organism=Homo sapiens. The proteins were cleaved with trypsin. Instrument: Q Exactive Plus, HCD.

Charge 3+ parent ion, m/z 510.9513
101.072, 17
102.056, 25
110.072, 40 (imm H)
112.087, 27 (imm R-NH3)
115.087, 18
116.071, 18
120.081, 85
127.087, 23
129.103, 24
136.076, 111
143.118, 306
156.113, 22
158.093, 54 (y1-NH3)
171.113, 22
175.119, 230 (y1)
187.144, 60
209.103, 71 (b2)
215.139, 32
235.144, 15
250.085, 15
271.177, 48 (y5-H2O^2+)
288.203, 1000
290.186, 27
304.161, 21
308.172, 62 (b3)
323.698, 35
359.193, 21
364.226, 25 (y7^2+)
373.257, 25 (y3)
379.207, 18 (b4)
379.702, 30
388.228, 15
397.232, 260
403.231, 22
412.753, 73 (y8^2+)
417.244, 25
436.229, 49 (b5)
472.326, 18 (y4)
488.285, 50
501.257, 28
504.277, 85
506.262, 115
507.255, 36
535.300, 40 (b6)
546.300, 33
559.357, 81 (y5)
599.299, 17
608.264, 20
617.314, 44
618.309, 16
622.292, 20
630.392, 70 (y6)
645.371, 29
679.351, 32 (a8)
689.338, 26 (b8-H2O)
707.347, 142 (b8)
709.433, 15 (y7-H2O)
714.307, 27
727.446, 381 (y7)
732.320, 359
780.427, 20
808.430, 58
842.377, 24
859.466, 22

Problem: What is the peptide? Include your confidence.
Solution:
1. AHVAGVDGPPASVVVR (99%)

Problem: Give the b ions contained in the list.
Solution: b2, b3, b4, b5, b6 and b8.